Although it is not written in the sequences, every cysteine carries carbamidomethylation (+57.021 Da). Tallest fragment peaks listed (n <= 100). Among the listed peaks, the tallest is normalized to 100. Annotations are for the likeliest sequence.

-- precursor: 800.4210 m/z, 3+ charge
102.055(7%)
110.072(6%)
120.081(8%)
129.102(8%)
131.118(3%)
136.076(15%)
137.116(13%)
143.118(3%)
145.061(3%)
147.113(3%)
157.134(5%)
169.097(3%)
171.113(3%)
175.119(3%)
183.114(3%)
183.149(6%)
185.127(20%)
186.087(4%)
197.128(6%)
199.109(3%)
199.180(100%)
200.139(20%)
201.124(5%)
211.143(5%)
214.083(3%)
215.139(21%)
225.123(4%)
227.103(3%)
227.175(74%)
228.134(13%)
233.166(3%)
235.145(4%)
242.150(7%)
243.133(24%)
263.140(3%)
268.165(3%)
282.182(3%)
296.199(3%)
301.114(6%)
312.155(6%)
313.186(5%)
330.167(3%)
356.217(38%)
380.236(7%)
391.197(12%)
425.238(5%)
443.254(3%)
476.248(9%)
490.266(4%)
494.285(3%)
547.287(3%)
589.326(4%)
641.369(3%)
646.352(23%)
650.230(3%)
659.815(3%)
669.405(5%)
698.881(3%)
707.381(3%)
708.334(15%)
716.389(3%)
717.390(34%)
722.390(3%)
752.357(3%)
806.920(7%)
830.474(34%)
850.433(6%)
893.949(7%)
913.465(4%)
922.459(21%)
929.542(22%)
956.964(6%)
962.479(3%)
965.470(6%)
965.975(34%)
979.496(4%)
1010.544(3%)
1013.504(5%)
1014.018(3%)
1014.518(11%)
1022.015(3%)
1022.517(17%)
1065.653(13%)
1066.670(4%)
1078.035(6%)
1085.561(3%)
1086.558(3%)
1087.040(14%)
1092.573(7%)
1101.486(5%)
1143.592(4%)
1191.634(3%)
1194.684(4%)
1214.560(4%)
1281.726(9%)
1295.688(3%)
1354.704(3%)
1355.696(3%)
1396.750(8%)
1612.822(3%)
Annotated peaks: y1 +R[Label:13C(6)15N(4)] at 185.13; y2 +Q at 313.19; y3 +Y at 476.25; y4 +L at 589.33; y5 +G at 646.35; y6 +A at 717.39; y7 +I at 830.47; y8 +V at 929.54; y9 +K[Label:13C(6)15N(2)] at 1065.65; y10 +E at 1194.68; y11 +S at 1281.73; y11²⁺ at 641.37; y12 +D at 1396.75; y12²⁺ at 698.88; y14 +SE at 1612.82; y14²⁺ at 806.92; y15²⁺ +S at 850.43; y16²⁺ +S at 893.95; y17²⁺ +G at 922.46; y18²⁺ +S at 965.98; y19²⁺ +L at 1022.52; y20²⁺ +E at 1087.04; b2 +IL at 227.18; b3 +E at 356.22; y18-H2O²⁺ at 956.96; y19-H2O²⁺ at 1013.50; y20-H2O²⁺ at 1078.04; a2 at 199.18; internal GL-CO at 143.12; internal SG at 145.06; internal GL at 171.11; internal LS-H2O at 183.11; internal LS at 201.12; internal LE-CO at 215.14; internal LE-H2O at 225.12; internal IAG at 242.15; internal LE at 243.13; internal ELS-H2O at 312.16; internal ELS at 330.17; Imm-E at 102.06; Imm-Y at 136.08
Best hit: ILELSGSSSEDSEK[Label:13C(6)15N(2)]VIAGLYQR[Label:13C(6)15N(4)]
Posterior probability: 99%
Mods: a heavy SILAC label on K14 and a heavy SILAC label on R22
Molecular formula: C90[13C]12H169N21[15N]6O38
Monoisotopic mass: 2398.2347 Da
Precursor error: +2.7 ppm
Cleavages seen: 19 of 21
Source protein: DNA-dependent protein kinase catalytic subunit (PRKDC, P78527)
Residues: 3359-3380
Precursor neutral mass: 2398.241 Da

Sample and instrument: The sample was obtained from Homo sapiens. Sample details: strain: HEK293T; material: nuclear extract pull-down; extract: mononucleosome pull-down, in-gel digest; bait: H2AK119ub1 mononucleosome and unmodified H2A mononucleosome mixed. The digest was prepared with trypsin. Fragmentation: HCD; instrument: Q Exactive.